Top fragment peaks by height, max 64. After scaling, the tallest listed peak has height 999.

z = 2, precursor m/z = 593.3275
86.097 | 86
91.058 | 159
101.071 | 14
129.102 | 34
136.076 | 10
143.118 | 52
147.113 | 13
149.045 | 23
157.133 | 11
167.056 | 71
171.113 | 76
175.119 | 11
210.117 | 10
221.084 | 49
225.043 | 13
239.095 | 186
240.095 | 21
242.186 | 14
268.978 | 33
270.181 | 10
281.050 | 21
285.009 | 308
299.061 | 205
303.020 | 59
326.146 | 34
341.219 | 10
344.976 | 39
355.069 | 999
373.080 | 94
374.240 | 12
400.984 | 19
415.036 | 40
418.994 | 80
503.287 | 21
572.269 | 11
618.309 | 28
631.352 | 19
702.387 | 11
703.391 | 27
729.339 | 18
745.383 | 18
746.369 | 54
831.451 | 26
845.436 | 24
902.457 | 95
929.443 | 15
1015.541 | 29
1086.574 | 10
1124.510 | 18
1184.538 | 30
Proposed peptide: VALGVQDENLK
Est. probability: 99%
Other contenders: n/a
Modifications: none | Theoretical neutral mass: 1184.6401 Da | Precursor mass error: +0.3 ppm | Bond coverage: 9 of 10 | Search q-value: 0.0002 | Protein match: Putative subtilase family protein (NVIE_029250, A0A060HNZ2) | Protein positions: 1474-1484 | Species: Nitrososphaera viennensis | Order not fixed by the main ion series: N9-L10
Peaks accounted for:
y8	902.46
immonium L/I	86.10
b2	171.11
y6	746.37
a2	143.12
y1-H2O	129.10
y9	1015.54
y5	618.31
y7	845.44
y4	503.29
y6-NH3	729.34
y2-H2O	242.19
immonium Q	101.07
y1	147.11
y3	374.24
b4	341.22
y10	1086.57

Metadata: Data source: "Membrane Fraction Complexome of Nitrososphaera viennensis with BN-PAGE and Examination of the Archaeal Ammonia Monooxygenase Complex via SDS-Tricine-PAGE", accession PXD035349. Sample origin: Nitrososphaera viennensis EN76. Conditions of this sample: strain: EN76; material: membrane fraction; medium: freshwater medium with ammonium chloride and pyruvate; setting: continuous bioreactor culture; extract: n-dodecyl-beta-D-maltoside solubilised membrane proteins, gel bands. Proteolysis: trypsin. Which instrument? Q Exactive HF. Charge deconvolution was applied to those fragments whose charge was readable.